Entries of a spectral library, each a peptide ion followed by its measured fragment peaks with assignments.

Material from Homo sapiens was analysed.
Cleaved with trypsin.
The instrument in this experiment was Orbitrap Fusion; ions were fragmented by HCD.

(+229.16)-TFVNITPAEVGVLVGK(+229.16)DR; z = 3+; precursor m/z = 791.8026
169.097	11 (internal PA)
173.455	21
175.119	41 (y1+)
230.170	48 (cleaved tag)
298.140	26 (internal PAE)
331.218	24 (b1+)
453.269	17
478.286	32 (b2+)
577.356	35 (b3+)
586.372	32 (y9++)
606.310	15
615.362	96
616.365	100
691.398	83 (b4+)
704.425	23 (y4+)
734.939	58 (y12++)
776.490	15 (a5+)
777.125	20
785.465	29 (y13++)
786.133	38 (precursor-NH3+++)
803.495	25 (y5+)
804.483	64 (b5+)
899.025	13 (y15++)
899.533	21 (y15++ M+1)
905.530	94 (b6+)
916.578	26 (y6+)
948.560	12 (y16++)
965.456	43
966.460	95
1015.648	11 (y7+)
1072.669	44 (y8+)
1073.121	12
1100.139	28 (b17++)
1108.137	20
1108.637	56
1171.739	21 (y9+)
1202.660	17 (b9+)
1300.779	12 (y10+)
1468.870	58 (y12+)
1569.921	15 (y13+)
Estimated probability: 0.99

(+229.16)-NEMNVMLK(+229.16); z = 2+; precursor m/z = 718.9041
115.087	11
216.098	8
226.119	31
230.170	36 (cleaved tag)
340.162	17
344.213	13 (b1+)
376.276	37 (y1+)
423.199	17
441.210	6
447.313	67
472.272	24
473.251	11 (b2+)
489.360	10 (y2+)
492.761	7
543.346	7
548.278	7
562.340	38
571.341	35
604.297	7 (b3+)
620.401	13 (y3+)
642.378	59
655.831	6
709.409	100
710.894	11
773.419	46
790.447	6
808.478	21
817.409	12 (b5+)
833.519	6 (y5+)
859.467	9
887.462	82
909.526	11
948.449	10 (b6+)
964.557	7 (y6+)
1023.569	10
1061.534	6 (b7+)
1278.677	6
1279.678	15
1281.686	16
1282.686	19
Estimated probability: 0.99